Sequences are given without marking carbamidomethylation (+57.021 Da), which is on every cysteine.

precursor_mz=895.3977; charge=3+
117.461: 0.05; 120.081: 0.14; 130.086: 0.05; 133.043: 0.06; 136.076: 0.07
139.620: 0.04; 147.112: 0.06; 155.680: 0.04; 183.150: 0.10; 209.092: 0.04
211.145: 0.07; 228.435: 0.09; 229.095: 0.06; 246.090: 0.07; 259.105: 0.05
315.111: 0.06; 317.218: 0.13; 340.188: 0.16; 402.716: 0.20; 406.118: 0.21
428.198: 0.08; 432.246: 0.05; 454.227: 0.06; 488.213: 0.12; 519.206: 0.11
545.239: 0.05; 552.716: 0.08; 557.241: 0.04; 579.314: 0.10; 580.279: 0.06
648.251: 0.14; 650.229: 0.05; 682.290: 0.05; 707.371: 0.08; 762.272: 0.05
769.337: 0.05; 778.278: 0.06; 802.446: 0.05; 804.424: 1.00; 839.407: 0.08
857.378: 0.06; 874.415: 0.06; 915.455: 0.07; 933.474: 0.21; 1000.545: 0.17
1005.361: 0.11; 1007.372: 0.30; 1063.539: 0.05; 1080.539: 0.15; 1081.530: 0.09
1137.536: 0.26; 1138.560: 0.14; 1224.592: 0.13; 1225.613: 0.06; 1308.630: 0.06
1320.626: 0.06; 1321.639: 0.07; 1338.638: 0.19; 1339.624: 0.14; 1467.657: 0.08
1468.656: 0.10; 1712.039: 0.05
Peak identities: 147.112 (y(1) +K); 317.218 (y(3) +GL); 432.246 (y(4) +D); 579.314 (y(5) +F); 707.371 (y(7) +GA); 804.424 (y(8) +P); 402.716 (y(8)++); 933.474 (y(9) +E); 1080.539 (y(10) +F); 1137.536 (y(11) +G); 1224.592 (y(12) +S); 1338.638 (y(13) +N); 1467.657 (y(14) +E); 839.407 (y(16)++ +PL); 246.090 (b(2) +MN); 406.118 (b(3) +C); 519.206 (b(4) +I); 648.251 (b(5) +E); 1007.372 (b(9)); 130.086 (y(1)-NH3); 915.455 (y(9)-H2O); 1320.626 (y(13)-H2O); 762.272 (b(6)-NH3); 183.150 (int. PL-CO); 211.145 (int. PL); 229.095 (int. GGN); 259.105 (int. NSG); 340.188 (int. PLE); 454.227 (int. NPLE); 488.213 (int. PGAFD); 545.239 (int. PGAFDG); 120.081 (immonium F); 133.043 (immonium C(cam)); 1321.639 (y(13)-H2O isotope); 1468.656 (y(14) isotope)
What it could be:
* MNCIEMGGNPLENSGFEPGAFDGLK	near certain, 99%
Mods: only the fixed ones
Chemical formula: C114H174N30O39S3
Calculated mass: 2683.1717 Da
Precursor mass error: -0.1 ppm
Explained intensity: 72%
Backbone bonds with an ion: 17 of 24
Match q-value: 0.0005
Protein: Biglycan (Bgn, P47853)
Neutral mass: 2683.171 Da
Specificity: one end was not made by the enzyme
Order not fixed by the main ion series: M1-N2, M6-N9, P10-L11, G19-A20, G23-L24

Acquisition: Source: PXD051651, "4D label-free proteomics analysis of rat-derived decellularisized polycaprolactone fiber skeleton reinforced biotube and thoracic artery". Sampled organism(s): Rattus norvegicus. Recorded for this sample: material: decellularized polycaprolactone fiber reinforced biotube. Protease for the digest: trypsin. MS instrument: Orbitrap Fusion | fragmentation: HCD.